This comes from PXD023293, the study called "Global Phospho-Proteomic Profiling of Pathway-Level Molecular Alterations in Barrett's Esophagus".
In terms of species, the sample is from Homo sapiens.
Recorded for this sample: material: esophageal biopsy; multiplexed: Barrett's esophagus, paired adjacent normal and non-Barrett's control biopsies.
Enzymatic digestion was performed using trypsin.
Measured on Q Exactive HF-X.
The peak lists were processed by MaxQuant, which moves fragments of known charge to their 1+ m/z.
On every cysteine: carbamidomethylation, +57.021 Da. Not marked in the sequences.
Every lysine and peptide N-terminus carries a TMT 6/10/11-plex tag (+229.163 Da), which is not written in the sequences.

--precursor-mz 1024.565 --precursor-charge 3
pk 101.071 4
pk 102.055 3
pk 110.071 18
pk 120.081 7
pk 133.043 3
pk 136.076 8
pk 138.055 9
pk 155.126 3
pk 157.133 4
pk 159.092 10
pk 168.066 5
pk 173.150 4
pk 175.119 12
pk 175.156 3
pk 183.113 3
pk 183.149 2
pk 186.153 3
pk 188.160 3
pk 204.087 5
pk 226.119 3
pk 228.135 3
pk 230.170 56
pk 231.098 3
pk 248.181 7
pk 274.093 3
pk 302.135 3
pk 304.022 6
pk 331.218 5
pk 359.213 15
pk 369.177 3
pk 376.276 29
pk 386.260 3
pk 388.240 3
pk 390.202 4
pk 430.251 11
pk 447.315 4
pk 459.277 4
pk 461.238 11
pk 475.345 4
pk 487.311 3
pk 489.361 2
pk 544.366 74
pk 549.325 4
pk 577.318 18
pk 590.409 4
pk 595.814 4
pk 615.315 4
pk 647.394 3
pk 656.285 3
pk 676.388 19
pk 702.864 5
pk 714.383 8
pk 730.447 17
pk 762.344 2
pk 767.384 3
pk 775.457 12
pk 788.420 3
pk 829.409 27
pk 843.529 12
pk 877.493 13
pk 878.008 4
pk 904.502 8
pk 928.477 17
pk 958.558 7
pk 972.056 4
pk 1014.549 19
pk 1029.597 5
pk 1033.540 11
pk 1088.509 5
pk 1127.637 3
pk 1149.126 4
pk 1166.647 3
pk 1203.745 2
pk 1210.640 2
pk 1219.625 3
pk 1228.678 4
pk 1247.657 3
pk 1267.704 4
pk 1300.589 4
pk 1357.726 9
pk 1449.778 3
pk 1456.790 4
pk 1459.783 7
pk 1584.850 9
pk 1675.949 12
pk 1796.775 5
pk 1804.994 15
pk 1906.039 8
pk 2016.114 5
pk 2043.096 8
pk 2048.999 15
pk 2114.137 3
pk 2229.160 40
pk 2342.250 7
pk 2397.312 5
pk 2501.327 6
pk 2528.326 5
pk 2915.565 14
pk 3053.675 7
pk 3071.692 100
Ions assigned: [(376.28, "y1 +K"), (447.32, "y2 +A"), (544.37, "y3 +P"), (730.45, "y4 +W"), (843.53, "y5 +L"), (958.56, "y6 +D"), (1029.60, "y7 +A"), (1166.65, "y8 +H"), (1267.70, "y9 +T"), (1149.13, "y15++"), (359.21, "b1 +E"), (430.25, "b2 +A"), (577.32, "b3 +F"), (676.39, "b4 +V"), (775.46, "b5 +V"), (904.50, "b6 +E"), (1033.54, "b7 +E"), (1219.63, "b8 +W"), (1675.95, "b10 +VK"), (1804.99, "b11 +E"), (1906.04, "b12 +T"), (2043.10, "b13 +H"), (2114.14, "b14 +A"), (2229.16, "b15 +D"), (2342.25, "b16 +L"), (2528.33, "b17 +W"), (331.22, "a1"), (549.33, "a3"), (3071.69, "prec"), (231.10, "ET internal"), (487.31, "KE internal"), (102.06, "imm. E"), (110.07, "imm. H"), (120.08, "imm. F"), (159.09, "imm. W"), (230.17, "cleaved tag")]
Proposed peptide: EAFVVEEWVKETHADLWPAK (confidence 99%)
Share of listed intensity explained: 61%; Bond coverage: 18 of 19; Source protein: Coatomer subunit beta' (COPB2, P35606); Taxon: Homo sapiens; Measured neutral mass: 3070.673 Da; Order not fixed by the main ion series: V9-K10